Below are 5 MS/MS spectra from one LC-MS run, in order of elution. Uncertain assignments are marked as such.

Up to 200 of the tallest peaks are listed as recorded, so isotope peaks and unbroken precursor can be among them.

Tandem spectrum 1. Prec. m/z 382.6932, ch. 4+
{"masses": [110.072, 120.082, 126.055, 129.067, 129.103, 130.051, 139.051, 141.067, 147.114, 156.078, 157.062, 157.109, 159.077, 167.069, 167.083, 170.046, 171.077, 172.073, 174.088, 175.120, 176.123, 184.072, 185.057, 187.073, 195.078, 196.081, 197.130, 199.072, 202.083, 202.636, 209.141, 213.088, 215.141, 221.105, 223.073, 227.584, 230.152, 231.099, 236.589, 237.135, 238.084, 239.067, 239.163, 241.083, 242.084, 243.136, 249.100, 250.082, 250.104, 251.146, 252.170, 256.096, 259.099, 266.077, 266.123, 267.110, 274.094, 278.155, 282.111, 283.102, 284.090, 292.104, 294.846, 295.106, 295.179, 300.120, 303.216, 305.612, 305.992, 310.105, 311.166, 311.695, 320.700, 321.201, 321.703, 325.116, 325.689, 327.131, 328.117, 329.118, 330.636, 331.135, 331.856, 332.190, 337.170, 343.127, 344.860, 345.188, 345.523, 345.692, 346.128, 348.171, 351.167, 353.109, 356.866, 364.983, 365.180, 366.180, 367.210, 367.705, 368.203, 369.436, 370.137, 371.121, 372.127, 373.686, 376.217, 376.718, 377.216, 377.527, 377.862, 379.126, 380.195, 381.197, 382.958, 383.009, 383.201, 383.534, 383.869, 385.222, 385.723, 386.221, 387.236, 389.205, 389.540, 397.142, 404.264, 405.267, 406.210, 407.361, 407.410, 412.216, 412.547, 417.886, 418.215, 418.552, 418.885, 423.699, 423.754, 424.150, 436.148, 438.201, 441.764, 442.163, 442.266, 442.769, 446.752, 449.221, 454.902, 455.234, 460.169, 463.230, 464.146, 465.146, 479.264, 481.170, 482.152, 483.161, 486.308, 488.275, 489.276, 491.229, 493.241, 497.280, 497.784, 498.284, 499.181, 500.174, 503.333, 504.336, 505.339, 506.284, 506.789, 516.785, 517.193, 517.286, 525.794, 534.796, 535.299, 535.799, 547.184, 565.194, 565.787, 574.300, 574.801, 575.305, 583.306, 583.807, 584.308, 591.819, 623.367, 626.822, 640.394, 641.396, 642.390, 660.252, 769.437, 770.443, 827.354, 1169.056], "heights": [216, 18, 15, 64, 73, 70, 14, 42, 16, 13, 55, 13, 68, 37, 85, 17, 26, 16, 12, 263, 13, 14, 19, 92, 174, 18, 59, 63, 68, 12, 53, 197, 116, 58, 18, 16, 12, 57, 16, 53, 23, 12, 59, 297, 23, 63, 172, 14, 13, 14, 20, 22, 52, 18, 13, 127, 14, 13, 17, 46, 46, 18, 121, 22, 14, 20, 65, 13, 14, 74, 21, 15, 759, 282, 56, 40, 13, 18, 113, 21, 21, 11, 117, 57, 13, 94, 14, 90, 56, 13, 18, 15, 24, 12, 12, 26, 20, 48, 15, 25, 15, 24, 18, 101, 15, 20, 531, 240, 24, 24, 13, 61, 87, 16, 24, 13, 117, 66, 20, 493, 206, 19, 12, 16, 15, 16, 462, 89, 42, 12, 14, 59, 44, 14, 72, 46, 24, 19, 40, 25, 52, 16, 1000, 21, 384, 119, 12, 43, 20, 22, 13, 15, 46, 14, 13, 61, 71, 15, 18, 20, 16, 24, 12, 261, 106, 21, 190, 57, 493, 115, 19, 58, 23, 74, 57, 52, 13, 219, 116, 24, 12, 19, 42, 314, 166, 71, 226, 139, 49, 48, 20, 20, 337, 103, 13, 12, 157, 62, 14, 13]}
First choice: QESN[Deamidated]GEIEHVTKR
Match confidence: tentative
Alternatives: Q[Deamidated]ESNGEIEHVTKR - tentative
Precursor neutral mass: 1526.744 Da
Fragment assignments (first sequence):
- 441.764: y7^2+
- 320.700: y5^2+
- 376.217: y6-H2O^2+
- 503.333: y4
- 385.222: y6^2+
- 404.264: y3
- 442.266: y7^2+ iso1
- 640.394: y5
- 241.083: b2-NH3
- 321.201: y5^2+ iso1
- 175.120: y1
- 497.280: y8-H2O^2+
- 376.718: y6-H2O^2+ iso1
- 583.306: y10-H2O^2+
- 534.796: y9^2+
- 110.072: immonium H
- 385.723: y6^2+ iso1
- 499.181: b5-H2O
- 249.100: int. EH-H2O
- 769.437: y6
- 583.807: y10-H2O^2+ iso1
- 267.110: int. EH
- 294.846: y7^3+
- 442.769: y7^2+ iso2
- 535.299: y9^2+ iso1
- 215.141: int. EI-CO
- 504.336: y4 iso1
- 328.117: b3-NH3
- 497.784: y8-H2O^2+ iso1
- 641.396: y5 iso1
- 187.073: int. GE
- 405.267: y3 iso1
- 380.195: int. IEH
- 159.077: int. GE-CO
- 303.216: y2
- 243.136: int. EI
- 770.443: y6 iso1
- 506.284: y8^2+
- 517.193: b5
- 321.703: y5^2+ iso2
- 237.135: int. HV
- 209.141: int. HV-CO
- 584.308: y10-H2O^2+ iso2
- 366.180: int. EHV
- 377.216: y6-H2O^2+ iso2
- 535.799: y9^2+ iso2
- 506.789: y8^2+ iso1
- 242.084: b2-NH3 iso1
- 498.284: y8-H2O^2+ iso2
- 329.118: b3-NH3 iso1
- 442.163: b4-H2O
- 252.170: y4^2+
- 623.367: y5-NH3
- 626.822: y11-H2O^2+
- 505.339: y4 iso2
- 386.221: y6^2+ iso2
- 327.131: b3-H2O
- 486.308: y4-NH3
- 381.197: int. IEH iso1
- 311.695: y5-H2O^2+
- 348.171: int. EHV-H2O
- 295.179: y7^3+ iso1
- 479.264: int. IEHV
- 460.169: b4
- 176.123: y1 iso1
- 250.104: int. EH-H2O iso1
- 157.109: y1-H2O
- 525.794: y9-H2O^2+
- 230.152: int. TK
- 356.866: y9^3+
- 202.636: y3^2+
- 387.236: y3-NH3

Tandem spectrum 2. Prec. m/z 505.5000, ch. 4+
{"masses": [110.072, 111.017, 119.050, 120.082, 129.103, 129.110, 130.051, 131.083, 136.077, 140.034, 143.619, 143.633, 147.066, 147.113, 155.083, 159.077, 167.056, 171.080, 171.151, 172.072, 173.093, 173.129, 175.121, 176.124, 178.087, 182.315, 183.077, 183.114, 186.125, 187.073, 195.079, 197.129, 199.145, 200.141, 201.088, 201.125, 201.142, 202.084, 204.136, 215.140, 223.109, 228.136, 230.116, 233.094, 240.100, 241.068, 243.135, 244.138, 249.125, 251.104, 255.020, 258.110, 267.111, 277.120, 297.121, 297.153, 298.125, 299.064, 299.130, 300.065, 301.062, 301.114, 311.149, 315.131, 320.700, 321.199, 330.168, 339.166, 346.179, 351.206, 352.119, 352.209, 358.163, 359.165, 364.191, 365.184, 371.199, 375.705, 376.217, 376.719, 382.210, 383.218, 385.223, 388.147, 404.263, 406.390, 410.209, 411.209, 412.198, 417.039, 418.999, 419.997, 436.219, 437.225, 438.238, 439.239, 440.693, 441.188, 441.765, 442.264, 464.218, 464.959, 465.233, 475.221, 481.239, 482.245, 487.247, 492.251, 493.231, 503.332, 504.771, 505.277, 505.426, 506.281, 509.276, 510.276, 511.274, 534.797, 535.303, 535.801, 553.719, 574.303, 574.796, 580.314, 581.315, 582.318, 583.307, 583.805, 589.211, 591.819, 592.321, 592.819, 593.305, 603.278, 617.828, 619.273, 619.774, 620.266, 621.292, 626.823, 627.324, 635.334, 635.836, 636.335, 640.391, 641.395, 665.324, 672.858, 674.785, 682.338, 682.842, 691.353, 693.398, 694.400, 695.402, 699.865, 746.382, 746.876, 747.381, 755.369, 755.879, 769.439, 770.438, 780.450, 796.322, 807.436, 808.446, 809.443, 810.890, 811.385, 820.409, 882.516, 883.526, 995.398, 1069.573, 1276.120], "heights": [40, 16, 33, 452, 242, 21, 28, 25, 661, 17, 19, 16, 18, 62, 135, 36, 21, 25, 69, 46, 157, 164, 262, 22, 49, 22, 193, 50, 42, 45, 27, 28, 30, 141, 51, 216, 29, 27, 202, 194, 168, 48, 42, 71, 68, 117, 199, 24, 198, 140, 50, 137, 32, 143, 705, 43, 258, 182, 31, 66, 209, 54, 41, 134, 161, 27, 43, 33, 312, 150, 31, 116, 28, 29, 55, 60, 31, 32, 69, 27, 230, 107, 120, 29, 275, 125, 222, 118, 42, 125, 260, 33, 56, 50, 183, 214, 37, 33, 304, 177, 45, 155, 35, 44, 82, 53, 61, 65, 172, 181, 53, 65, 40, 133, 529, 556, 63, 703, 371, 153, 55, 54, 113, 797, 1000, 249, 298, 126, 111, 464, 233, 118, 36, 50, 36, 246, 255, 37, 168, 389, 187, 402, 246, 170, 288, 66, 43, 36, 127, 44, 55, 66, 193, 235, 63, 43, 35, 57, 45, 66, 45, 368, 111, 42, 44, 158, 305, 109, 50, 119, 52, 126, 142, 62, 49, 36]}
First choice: YSLEQESNGEIEHVTKR
Match confidence: good
Alternatives: none
Modified residues: none; Mass error: +0.2 ppm; Intensity explained: 37%; Precursor neutral mass: 2017.971 Da; Stretches of unproven order: Y1-S2, G9-E10, T15-K16
Fragment assignments:
- 534.797: y9^2+
- 136.077: immonium Y
- 591.819: y10^2+
- 635.334: y11^2+
- 626.823: y11-NH3^2+
- 535.303: y9^2+ iso1
- 769.439: y6
- 346.179: b3-H2O
- 441.765: y7^2+
- 583.307: y10-NH3^2+
- 640.391: y5
- 404.263: y3
- 175.121: y1
- 635.836: y11^2+ iso1
- 592.321: y10^2+ iso1
- 627.324: y11-NH3^2+ iso1
- 503.332: y4
- 442.264: y7^2+ iso1
- 493.231: b4
- 636.335: y11^2+ iso2
- 621.292: b5
- 223.109: a2
- 320.700: y5^2+
- 535.801: y9^2+ iso2
- 883.526: y7 iso1
- 251.104: b2
- 583.805: y10-NH3^2+ iso1
- 882.516: y7
- 385.223: y6^2+
- 592.819: y10^2+ iso2
- 770.438: y6 iso1
- 233.094: b2-H2O
- 376.217: y6-H2O^2+
- 755.369: y13-NH3^2+
- 641.395: y5 iso1
- 691.353: y12-NH3^2+
- 364.191: b3
- 301.114: int. NGE
- 603.278: b5-H2O
- 475.221: b4-H2O
- 699.865: y12^2+
- 330.168: int. SLE
- 110.072: immonium H
- 388.147: int. ESNG
- 321.199: y5^2+ iso1
- 376.719: y6-H2O^2+ iso1
- 176.124: y1 iso1

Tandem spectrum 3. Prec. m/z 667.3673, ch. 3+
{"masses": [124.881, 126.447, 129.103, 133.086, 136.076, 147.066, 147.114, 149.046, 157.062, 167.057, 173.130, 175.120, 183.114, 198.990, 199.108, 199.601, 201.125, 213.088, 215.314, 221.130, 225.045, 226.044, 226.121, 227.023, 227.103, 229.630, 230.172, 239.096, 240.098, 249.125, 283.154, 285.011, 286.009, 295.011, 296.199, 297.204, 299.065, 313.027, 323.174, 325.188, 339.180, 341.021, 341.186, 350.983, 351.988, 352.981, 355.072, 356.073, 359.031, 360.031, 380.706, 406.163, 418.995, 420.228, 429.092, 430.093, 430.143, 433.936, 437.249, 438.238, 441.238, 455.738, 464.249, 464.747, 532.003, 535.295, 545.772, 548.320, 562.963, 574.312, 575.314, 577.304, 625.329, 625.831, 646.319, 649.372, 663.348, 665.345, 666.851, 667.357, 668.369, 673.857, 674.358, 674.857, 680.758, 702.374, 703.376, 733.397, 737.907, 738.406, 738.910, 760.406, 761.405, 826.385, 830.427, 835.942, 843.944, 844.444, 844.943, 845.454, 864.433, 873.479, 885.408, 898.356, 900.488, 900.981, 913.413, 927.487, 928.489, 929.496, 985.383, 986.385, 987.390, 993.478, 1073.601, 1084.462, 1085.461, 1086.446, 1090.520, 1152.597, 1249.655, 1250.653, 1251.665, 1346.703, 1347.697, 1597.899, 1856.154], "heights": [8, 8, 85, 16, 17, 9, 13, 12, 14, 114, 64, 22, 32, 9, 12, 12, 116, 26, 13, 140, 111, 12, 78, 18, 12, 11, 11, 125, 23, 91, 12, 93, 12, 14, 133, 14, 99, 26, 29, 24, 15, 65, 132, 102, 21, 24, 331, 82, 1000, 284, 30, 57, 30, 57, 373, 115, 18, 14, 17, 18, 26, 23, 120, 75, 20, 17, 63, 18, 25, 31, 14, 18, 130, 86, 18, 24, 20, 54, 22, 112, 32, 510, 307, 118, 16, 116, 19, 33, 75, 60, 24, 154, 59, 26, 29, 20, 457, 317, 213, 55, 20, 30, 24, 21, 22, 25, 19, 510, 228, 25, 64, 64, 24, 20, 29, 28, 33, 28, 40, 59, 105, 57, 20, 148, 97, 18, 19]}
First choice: LSLPDKPPPQPQQWNVR
Match confidence: firm
Alternatives: none
Modified residues: none; Mass error: +8.1 ppm; Intensity explained: 48%; Precursor neutral mass: 1999.080 Da; Stretches of unproven order: L1-S2, P4-D5, P9-Q10, W14-V16
Fragment assignments:
- 673.857: y11^2+
- 927.487: y7
- 843.944: y14^2+
- 844.444: y14^2+ iso1
- 674.358: y11^2+ iso1
- 928.489: y7 iso1
- 844.943: y14^2+ iso2
- 1346.703: y11
- 296.199: b3-H2O
- 341.186: int. PDK
- 625.329: y10^2+
- 464.249: y7^2+
- 674.857: y11^2+ iso2
- 201.125: b2
- 702.374: y5
- 1249.655: y10
- 1347.697: y11 iso1
- 625.831: y10^2+ iso1
- 464.747: y7^2+ iso1
- 737.907: y12^2+
- 173.130: a2
- 738.406: y12^2+ iso1
- 1152.597: y9
- 420.228: int. PPPQ
- 1250.653: y10 iso1
- 665.345: y11-NH3^2+
- 183.114: b2-H2O
- 574.312: y4
- 1073.601: b10
- 830.427: y6
- 323.174: int. PPQ
- 562.963: y14^3+
- 929.496: y7 iso2
- 738.910: y12^2+ iso2
- 455.738: y7-NH3^2+
- 900.488: y15^2+
- 175.120: y1
- 1251.665: y10 iso2
- 703.376: y5 iso1
- 438.238: int. PDKP
- 535.295: int. PDKPP
- 575.314: y4 iso1
- 297.204: b3-H2O iso1

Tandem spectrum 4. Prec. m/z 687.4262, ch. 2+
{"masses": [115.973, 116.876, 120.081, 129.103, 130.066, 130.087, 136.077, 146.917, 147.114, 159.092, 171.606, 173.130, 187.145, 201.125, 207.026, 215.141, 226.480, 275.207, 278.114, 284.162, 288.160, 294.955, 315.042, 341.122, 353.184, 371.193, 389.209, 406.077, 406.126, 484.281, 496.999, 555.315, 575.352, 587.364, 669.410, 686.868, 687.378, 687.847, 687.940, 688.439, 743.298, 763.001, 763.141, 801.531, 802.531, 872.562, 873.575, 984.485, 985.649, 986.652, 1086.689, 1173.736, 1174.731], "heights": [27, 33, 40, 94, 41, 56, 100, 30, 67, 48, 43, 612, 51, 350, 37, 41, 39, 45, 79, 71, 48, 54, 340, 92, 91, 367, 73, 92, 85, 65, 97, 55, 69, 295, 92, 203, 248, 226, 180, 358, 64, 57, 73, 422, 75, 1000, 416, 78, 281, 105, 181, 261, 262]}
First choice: SLSTIAILNSVKK
Match confidence: firm
Alternatives: none
Modified residues: none; Mass error: +6.5 ppm; Intensity explained: 59%; Precursor neutral mass: 1372.838 Da; Stretches of unproven order: S1-L2, N9-V11
Fragment assignments:
- 872.562: y8
- 173.130: a2
- 801.531: y7
- 371.193: b4-H2O
- 201.125: b2
- 587.364: y11^2+
- 985.649: y9
- 1174.731: y11 iso1
- 1173.736: y11
- 1086.689: y10
- 986.652: y9 iso1
- 129.103: y1-H2O
- 802.531: y7 iso1
- 389.209: b4
- 575.352: y5
- 147.114: y1
- 484.281: b5-H2O
- 130.087: y1-NH3
- 555.315: b6-H2O
- 187.145: int. TI-CO
- 288.160: b3
- 275.207: y2
- 215.141: int. TI

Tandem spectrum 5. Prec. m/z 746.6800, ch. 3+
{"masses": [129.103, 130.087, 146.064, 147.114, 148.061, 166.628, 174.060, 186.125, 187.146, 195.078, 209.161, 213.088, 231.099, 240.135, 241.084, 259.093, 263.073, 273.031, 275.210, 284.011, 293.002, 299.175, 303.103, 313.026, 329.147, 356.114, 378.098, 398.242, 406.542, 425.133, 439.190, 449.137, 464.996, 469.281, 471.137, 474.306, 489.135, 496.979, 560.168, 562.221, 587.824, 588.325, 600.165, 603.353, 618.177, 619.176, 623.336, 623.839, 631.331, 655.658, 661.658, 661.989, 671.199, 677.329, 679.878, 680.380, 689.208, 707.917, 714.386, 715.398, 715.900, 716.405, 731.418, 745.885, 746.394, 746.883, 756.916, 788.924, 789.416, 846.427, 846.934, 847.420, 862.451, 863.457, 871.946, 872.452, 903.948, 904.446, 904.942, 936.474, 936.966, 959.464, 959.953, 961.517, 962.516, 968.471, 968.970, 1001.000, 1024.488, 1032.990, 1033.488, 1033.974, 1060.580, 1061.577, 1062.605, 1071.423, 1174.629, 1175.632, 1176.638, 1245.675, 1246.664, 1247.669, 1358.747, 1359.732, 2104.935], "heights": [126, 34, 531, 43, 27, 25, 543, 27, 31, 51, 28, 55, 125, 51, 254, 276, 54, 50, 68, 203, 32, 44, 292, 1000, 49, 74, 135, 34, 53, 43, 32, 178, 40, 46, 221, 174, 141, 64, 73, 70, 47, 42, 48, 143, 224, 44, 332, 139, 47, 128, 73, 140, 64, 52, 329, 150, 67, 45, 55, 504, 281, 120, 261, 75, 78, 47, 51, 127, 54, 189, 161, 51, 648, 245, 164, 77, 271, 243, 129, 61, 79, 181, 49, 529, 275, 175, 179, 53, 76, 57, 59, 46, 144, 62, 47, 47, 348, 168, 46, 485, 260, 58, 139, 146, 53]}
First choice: [Acetyl]-MEEDDM[Oxidation]ALANVVMQEAQKK
Match confidence: firm
Alternatives: none
Modified residues: acetylation on the N-terminus and oxidation on M6; Mass error: +7.5 ppm; Intensity explained: 71%; Precursor neutral mass: 2237.018 Da; Stretches of unproven order: A16-Q17
Fragment assignments:
- 862.451: y7
- 174.060: b1
- 146.064: a1
- 961.517: y8
- 715.398: y13^2+
- 1245.675: y11
- 1174.629: y10
- 623.336: y11^2+
- 679.878: y12^2+
- 303.103: b2
- 715.900: y13^2+ iso1
- 259.093: int. EE
- 962.516: y8 iso1
- 903.948: y16^2+
- 731.418: y6
- 241.084: int. EE-H2O
- 863.457: y7 iso1
- 904.446: y16^2+ iso1
- 846.427: y15^2+
- 959.464: y17-H2O^2+
- 968.970: y17^2+ iso1
- 449.137: int. DDM[Oxidation]A
- 968.471: y17^2+
- 474.306: y4
- 1175.632: y10 iso1
- 871.946: y16-CH4SO^2+
- 846.934: y15^2+ iso1
- 680.380: y12^2+ iso1
- 1060.580: y9
- 603.353: y5
- 623.839: y11^2+ iso1
- 1358.747: y12
- 378.098: int. DDM[Oxidation]
- 904.942: y16^2+ iso2
- 788.924: y14^2+
- 129.103: y1-H2O
- 231.099: int. EE-CO
- 716.405: y13^2+ iso2
- 872.452: y16-CH4SO^2+ iso1
- 1024.488: y18-NH3^2+
- 275.210: y2
- 1061.577: y9 iso1
- 936.474: y17-CH4SO^2+
- 1033.488: y18^2+ iso1
- 1032.990: y18^2+
- 714.386: y6-NH3
- 263.073: int. DM[Oxidation]
- 756.916: y14-CH4SO^2+
- 329.147: int. QEA
- 959.953: y17-NH3^2+
- 587.824: y10^2+
- 1176.638: y10 iso2
- 299.175: int. LAN
- 147.114: y1
- 588.325: y10^2+ iso1
- 398.242: int. LANV
- 130.087: y1-NH3

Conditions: The origin of the sample is Homo sapiens. The peptide ions were fragmented by HCD.